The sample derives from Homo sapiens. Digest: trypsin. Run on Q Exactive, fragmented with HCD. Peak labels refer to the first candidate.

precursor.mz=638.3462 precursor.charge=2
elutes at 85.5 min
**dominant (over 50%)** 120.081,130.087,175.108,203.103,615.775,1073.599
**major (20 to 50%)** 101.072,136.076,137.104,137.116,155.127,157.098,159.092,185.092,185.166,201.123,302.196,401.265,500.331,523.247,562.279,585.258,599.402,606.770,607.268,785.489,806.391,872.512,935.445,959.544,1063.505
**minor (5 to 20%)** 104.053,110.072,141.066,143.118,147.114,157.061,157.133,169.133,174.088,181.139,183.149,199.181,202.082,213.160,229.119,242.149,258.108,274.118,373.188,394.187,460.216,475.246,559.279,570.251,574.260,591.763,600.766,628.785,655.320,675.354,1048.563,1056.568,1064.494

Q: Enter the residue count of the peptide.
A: 11 amino acid residues.

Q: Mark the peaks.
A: y1 +K(+8.01) 155.13 | y2 +F 302.20 | y3 +V 401.27 | y4 +V 500.33 | y5 +V 599.40 | y6 +W 785.49 | y7 +S 872.51 | y8 +S 959.54 | y9 +N 1073.60 | b2 +TT 203.10 | y1-H2O 137.12 | y9-NH3 1056.57 | b2-H2O 185.09 | a2 175.11 | internal SWV 373.19 | internal SSWV 460.22 | imm(F) 120.08 | imm(W) 159.09

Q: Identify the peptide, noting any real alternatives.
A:
1. TTNSSWVVVFK(+8.01) (high, 99%)

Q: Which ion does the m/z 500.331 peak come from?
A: The peak at m/z 500.331 belongs to y4, i.e. the last 4 residues (VVFK), charge 1+.